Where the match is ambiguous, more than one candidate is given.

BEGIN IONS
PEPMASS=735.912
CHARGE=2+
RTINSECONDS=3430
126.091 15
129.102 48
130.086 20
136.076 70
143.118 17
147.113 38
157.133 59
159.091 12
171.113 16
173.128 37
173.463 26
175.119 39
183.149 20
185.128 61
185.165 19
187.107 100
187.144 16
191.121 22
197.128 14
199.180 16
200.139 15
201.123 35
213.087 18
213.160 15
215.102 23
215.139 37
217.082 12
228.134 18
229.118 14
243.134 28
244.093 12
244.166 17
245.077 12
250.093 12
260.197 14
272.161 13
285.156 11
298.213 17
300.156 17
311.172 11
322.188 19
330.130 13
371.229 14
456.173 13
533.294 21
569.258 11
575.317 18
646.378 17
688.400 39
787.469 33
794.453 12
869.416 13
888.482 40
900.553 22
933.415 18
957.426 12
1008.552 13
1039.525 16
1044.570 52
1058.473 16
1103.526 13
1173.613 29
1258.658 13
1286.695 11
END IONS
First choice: ALLEGVNQLADTVK
Match confidence: firm, 99%
Molecular formula: C64H111N17O22 | Monoisotopic mass: 1469.8090 Da | Matched intensity: 29% | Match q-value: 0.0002 | Measured neutral mass: 1469.809 Da | Order taken from the database: A1-L2, G5-V6, N7-Q8, A10-V13
What each peak is: y1 +K 147.113 | y5 533.294 | y6 +L 646.378 | y8 +NQ 888.482 | y10 +GV 1044.570 | y11 +E 1173.613 | y12 +L 1286.695 | b2 +AL 185.128 | b3 +L 298.213 | y1-H2O 129.102 | y1-NH3 130.086 | a2 157.133 | int(LEG) 300.156

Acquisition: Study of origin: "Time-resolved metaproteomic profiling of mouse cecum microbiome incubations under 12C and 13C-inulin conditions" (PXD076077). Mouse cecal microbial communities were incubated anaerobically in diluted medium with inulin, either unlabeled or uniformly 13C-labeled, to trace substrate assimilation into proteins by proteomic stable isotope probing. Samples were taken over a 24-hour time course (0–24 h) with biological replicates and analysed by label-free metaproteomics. The protease here was trypsin. Peptides were fragmented with HCD and the spectra were recorded on Orbitrap Fusion.